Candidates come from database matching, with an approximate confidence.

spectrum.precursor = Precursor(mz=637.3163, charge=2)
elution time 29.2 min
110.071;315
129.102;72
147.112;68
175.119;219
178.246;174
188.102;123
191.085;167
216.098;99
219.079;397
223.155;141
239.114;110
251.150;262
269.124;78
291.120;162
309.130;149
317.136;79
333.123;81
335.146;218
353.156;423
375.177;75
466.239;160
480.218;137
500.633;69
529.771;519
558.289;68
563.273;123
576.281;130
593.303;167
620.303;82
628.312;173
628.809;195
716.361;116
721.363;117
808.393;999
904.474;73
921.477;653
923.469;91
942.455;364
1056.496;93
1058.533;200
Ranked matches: {"NTHLSQLSW[Dioxidation]R": 0.90}
Precursor error: -2.4 ppm
Explained intensity: 68%
Observed mass: 1272.618 Da
Fragment ions: 808.393: y6, 921.477: y7, 529.771: y8^2+, 353.156: b3, 110.071: imm. H, 251.150: internal HL, 175.119: y1, 335.146: b3-H2O, 1058.533: y8, 628.809: parent-NH3^2+, 628.312: parent-H2O^2+, 593.303: y4, 466.239: b4, 223.155: internal HL-CO, 480.218: y3, 576.281: y4-NH3, 188.102: a2, 721.363: y5, 239.114: internal TH, 216.098: b2, 375.177: y2-H2O

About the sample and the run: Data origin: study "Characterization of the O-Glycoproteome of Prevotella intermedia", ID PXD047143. The sample analysed here came from Prevotella intermedia ATCC 25611 = DSM 20706. Sample details: strain: ATCC 25611. Digestion: trypsin. Mass spectrometer: Orbitrap Fusion Lumos.